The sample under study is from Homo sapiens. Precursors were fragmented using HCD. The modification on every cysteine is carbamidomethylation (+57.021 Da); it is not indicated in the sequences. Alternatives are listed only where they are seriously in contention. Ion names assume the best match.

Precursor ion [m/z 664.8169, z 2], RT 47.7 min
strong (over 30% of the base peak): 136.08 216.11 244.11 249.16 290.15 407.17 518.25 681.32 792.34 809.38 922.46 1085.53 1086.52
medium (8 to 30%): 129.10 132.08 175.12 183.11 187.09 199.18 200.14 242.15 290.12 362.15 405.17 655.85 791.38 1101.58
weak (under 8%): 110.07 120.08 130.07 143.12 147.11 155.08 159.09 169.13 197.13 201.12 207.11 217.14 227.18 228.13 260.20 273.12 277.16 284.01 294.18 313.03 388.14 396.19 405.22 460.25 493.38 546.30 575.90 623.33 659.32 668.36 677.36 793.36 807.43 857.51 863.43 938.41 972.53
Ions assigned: 136.08 = imm. Y, 159.09 = imm. W, 216.11 = a2, 242.15 = int. IQ, 244.11 = b2, 249.16 = int. YI-CO, 273.12 = y2-NH3, 277.16 = int. YI, 290.15 = y2, 388.14 = y3-NH3, 396.19 = y6-H2O++, 405.17 = y3, 407.17 = b3, 518.25 = y4, 681.32 = y5, 791.38 = y6-H2O, 792.34 = y6-NH3, 793.36 = b6-H2O, 809.38 = y6, 922.46 = y7, 1085.53 = y8
Best match: GWYIQYIDRD, confident
Chemical formula: C62H85N15O18
Calculated mass: 1327.6197 Da
Error: -0.3 ppm
Cleavages seen: 7 of 9
Source protein: DNA/RNA-binding protein KIN17 (KIN, O60870)
Residues: 136-145
Taxon: Homo sapiens
Measured neutral mass: 1327.619 Da
Order not fixed by the main ion series: G1-W2, R9-D10